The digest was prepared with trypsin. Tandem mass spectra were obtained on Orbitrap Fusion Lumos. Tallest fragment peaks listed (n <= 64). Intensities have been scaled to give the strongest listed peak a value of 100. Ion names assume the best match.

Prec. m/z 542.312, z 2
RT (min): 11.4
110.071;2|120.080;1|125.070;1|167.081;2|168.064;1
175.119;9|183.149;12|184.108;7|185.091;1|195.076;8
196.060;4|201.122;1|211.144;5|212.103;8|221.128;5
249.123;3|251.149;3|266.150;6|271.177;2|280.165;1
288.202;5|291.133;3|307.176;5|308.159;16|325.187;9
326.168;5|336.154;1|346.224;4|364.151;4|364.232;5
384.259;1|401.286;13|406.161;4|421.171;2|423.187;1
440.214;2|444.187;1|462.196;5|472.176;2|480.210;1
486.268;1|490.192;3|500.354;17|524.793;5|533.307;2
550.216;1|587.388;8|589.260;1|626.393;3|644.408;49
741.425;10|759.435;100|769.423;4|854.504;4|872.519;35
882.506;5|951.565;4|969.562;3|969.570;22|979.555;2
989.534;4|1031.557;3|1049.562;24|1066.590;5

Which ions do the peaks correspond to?
  175.119 y1
  183.149 int(PL-CO)
  184.108 a2
  195.076 b2-NH3
  211.144 int(PL)
  212.103 b2
  271.177 y2-NH3
  288.202 y2
  307.176 b3-H2O
  308.159 b3-NH3
  325.187 b3
  326.168 int(PLD)
  384.259 y3-NH3
  401.286 y3
  423.187 b4-NH3
  440.214 b4
  480.210 b5-NH3
  500.354 y4
  533.307 parent-H2O 2+
  587.388 y5
  626.393 y6-H2O
  644.408 y6
  741.425 y7-H2O
  759.435 y7
  854.504 y8-H2O
  872.519 y8
  951.565 y9-H2O
  969.570 y9

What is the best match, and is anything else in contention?
NPLDGSVLLR - 99%

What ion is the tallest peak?
The peak at m/z 759.435 belongs to y7, i.e. the last 7 residues (DGSVLLR), charge 1+.

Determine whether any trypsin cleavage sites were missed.
Zero.